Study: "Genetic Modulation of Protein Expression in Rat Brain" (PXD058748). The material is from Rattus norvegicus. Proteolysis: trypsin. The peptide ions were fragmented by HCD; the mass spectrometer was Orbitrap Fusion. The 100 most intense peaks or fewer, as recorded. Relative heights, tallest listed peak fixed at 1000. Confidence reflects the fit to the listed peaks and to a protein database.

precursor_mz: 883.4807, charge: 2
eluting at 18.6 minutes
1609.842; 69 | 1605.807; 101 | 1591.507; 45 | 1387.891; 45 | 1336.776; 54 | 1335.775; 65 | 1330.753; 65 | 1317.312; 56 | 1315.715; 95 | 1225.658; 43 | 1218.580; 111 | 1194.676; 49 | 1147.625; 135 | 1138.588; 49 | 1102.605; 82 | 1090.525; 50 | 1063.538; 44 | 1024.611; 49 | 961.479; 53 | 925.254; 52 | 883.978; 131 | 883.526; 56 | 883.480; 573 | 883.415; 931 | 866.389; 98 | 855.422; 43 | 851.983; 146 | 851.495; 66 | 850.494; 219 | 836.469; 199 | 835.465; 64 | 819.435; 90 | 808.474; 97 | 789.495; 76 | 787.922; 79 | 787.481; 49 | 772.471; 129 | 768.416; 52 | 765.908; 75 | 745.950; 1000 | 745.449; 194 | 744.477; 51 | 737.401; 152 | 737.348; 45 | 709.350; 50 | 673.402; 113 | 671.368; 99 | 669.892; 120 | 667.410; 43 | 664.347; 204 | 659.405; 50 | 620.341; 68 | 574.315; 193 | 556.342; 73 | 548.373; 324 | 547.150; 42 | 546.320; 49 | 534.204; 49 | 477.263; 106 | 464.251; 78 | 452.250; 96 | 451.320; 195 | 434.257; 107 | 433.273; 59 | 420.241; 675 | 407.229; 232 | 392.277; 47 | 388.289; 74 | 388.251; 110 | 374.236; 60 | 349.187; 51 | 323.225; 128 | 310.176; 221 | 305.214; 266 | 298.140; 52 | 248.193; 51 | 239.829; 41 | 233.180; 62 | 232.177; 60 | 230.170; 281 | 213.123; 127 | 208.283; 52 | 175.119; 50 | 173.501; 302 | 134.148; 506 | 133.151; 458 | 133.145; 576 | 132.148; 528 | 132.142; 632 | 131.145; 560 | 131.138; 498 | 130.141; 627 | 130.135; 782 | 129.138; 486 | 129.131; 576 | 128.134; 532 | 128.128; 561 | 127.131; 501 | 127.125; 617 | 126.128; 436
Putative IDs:
#1 [+304.2071]-EETPAEEQPK[+304.2071] (probable)
PTMs: a TMTpro tag on the N-terminus and a TMTpro tag on K10
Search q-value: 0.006
From protein: Synergin gamma (Synrg, Q9JKC9)
Protein positions: 1276-1285
Taxon: Rattus norvegicus
Precursor neutral mass: 1764.947 Da
Order taken from the database: E2-T3, P4-E6
Fragment annotation: reporter ion = 130.135 | reporter ion = 132.142 | reporter ion = 130.141 | reporter ion = 127.125 | reporter ion = 129.131 | reporter ion = 133.145 | precursor 2+ = 883.480 | reporter ion = 128.128 | reporter ion = 131.145 | reporter ion = 128.134 | reporter ion = 132.148 | reporter ion = 134.148 | reporter ion = 127.131 | reporter ion = 131.138 | reporter ion = 129.138 | reporter ion = 133.151 | reporter ion = 126.128 | y2 = 548.373 | whole tag = 305.214 | b3 = 664.347 | y1 = 451.320 | precursor 2+ isotope = 883.978 | b8 = 1218.580 | b1 = 434.257 | y7 = 1102.605 | b6 = 961.479 | y3-NH3 = 659.405 | b7 = 1090.525